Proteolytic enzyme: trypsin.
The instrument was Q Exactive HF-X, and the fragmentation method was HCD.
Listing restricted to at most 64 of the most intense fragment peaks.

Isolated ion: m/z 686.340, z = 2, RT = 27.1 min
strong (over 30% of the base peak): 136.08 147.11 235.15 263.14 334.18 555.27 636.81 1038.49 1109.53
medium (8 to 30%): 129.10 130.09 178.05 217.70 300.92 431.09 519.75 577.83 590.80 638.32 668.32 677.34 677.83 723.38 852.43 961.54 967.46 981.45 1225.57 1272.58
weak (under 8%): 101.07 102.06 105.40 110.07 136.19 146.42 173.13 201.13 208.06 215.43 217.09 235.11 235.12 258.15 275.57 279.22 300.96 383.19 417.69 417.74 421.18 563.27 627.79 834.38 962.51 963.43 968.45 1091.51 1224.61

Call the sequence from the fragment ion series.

The precursor is at m/z 686.340, its charge is 2+, and its neutral mass is 1370.665 Da.

The y-ion series, read from the C-terminus, with a start of 19.018 (water plus a proton):
y1 147.11: +128.09 = K
y 723.38: +576.27 = residues not identified by this step
y 852.43: +129.05 = E
y 967.46: +115.03 = D
y 1038.49: +71.03 = A
y 1109.53: +71.04 = A
y 1272.58: +163.05 = Y
Between the last y ion and the whole peptide (MH+): 99.09 = V

Beginning at a proton (1.007), read the b ions from the N-terminus:
b2 263.14: +262.13 = possibly V + Y (order not shown)
b3 334.18: +71.04 = A
b 1225.57: +891.39 = residues not identified by this step
Last b ion to whole peptide (MH+, less water): 128.09 = K

Putting the steps together: VYAADE[gap 576.27]K. This is not a full sequence.

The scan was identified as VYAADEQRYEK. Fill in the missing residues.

576.27 = QRYE (calculated 576.266)
Calculated mass 1370.647 Da; observed 1370.665 Da.

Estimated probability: 99%
Peaks accounted for:
y1	147.11
y5	723.38
y6	852.43
y7	967.46
y8	1038.49
y8++	519.75
y9	1109.53
y9++	555.27
y10	1272.58
y10++	636.81
b2	263.14
b3	334.18
b10	1225.57
y1-H2O	129.10
y1-NH3	130.09
y2-H2O	258.15
y9-H2O	1091.51
y10-H2O++	627.79
a2	235.15
precursor-H2O++	677.34
precursor-NH3++	677.83
int. YA	235.11
int. YAAD	421.18
immonium Q	101.07
immonium E	102.06
immonium Y	136.08